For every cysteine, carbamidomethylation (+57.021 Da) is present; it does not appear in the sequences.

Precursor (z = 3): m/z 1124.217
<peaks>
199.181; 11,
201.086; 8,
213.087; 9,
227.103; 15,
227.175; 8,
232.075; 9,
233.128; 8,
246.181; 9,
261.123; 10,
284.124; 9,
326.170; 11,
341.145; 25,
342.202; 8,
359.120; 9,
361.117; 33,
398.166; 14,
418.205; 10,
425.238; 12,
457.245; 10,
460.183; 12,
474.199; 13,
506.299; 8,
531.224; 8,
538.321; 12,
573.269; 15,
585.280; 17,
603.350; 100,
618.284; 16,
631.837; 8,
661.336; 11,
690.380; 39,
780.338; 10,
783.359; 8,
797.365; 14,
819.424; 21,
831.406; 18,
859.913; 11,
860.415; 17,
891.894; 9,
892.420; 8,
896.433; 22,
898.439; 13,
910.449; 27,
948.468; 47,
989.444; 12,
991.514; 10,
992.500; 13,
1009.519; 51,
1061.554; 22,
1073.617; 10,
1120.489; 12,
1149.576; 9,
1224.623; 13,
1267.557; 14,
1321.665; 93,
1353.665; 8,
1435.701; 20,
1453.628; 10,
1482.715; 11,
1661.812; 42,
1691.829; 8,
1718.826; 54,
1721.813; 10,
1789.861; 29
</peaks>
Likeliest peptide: ILDENPDLVICAEVAGPENPYIEESPPYVK, 99%
PTMs: only the fixed ones; Molecular formula: C151H232N34O51S; Backbone bonds with an ion: 20 of 29; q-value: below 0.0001; Source protein: RNA ligase (aq_1106, O67191); Species: Aquifex aeolicus; Precursor neutral mass: 3369.629 Da
Fragment ions: 199.18 (a2) | 201.09 (internal AE) | 213.09 (internal PD) | 227.10 (internal PE) | 227.18 (b2) | 232.08 (internal CA) | 233.13 (internal PY-CO) | 246.18 (y2) | 261.12 (internal PY) | 284.12 (internal GPE) | 326.17 (internal PDL) | 341.15 (internal ENP) | 342.20 (b3) | 359.12 (internal DEN) | 361.12 (internal CAE) | 398.17 (internal GPEN) | 425.24 (internal PDLV) | 457.25 (internal PPYV) | 460.18 (internal CAEV) | 474.20 (internal ICAE) | 506.30 (y4) | 538.32 (internal PDLVI) | 603.35 (y5) | 661.34 (y11^2) | 690.38 (y6) | 780.34 (b7-NH3) | 797.37 (b7) | 819.42 (y7) | 831.41 (y14^2) | 859.91 (y15^2) | 860.42 (y15^2 iso1) | 910.45 (b8) | 948.47 (y8) | 991.51 (b9-H2O) | 992.50 (b9-NH3) | 1009.52 (b9) | 1061.55 (y9) | 1224.62 (y10) | 1321.67 (y11) | 1353.67 (b12) | 1435.70 (y12) | 1482.72 (b13) | 1661.81 (y14) | 1691.83 (b16-H2O) | 1718.83 (y15) | 1789.86 (y16)

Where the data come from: The biological source of the sample is Aquifex aeolicus. The sample: strain: VF5; material: cells; medium: SME mineral medium with thiosulfate under H2/CO2; time: late exponential phase; extract: total protein extract (5% SDS), S-Trap digestion. Protease for the digest: trypsin. Acquired on Q Exactive with HCD.